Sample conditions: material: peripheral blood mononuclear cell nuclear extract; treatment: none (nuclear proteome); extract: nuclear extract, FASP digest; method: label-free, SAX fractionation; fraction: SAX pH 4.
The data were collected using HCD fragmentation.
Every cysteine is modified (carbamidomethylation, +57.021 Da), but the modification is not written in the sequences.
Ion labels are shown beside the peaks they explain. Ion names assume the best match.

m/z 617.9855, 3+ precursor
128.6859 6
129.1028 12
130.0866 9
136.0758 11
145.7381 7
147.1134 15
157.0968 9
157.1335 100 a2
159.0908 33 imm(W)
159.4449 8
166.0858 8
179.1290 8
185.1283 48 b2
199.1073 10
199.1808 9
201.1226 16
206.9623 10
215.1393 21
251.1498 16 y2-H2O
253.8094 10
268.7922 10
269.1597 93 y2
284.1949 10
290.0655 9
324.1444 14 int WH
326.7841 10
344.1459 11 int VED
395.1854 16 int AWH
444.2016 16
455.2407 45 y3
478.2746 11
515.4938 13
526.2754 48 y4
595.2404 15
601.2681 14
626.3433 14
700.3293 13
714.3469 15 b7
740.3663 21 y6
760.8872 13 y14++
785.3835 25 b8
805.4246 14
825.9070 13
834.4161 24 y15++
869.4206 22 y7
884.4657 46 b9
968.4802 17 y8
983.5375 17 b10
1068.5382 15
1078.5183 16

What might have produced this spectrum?
1. AIFTGHSAVVEDVAWHL, firm

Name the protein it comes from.
Histone-binding protein RBBP7 (RBBP7, Q16576), residues 220 to 236.